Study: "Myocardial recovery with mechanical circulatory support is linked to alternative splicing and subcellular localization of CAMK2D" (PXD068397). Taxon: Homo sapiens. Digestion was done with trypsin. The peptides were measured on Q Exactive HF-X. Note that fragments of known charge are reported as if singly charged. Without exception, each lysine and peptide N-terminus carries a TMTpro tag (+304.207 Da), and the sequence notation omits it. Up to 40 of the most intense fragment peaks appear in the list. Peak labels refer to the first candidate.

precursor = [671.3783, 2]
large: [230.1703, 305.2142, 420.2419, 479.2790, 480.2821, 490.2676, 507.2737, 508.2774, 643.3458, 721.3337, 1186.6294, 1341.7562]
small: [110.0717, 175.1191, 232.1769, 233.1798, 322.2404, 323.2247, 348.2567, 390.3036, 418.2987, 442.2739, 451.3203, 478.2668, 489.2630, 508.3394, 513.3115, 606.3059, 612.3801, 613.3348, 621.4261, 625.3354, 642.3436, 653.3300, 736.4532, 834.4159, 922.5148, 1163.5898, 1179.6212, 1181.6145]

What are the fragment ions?
* 451.3203 = y1
* 508.3394 = y2
* 621.4261 = y3
* 736.4532 = y4
* 922.5148 = y6
* 420.2419 = b1
* 606.3059 = b3
* 721.3337 = b4
* 834.4159 = b5
* 1341.7562 = p
* 305.2142 = whole tag

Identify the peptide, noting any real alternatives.
DADDLGK, probability 95%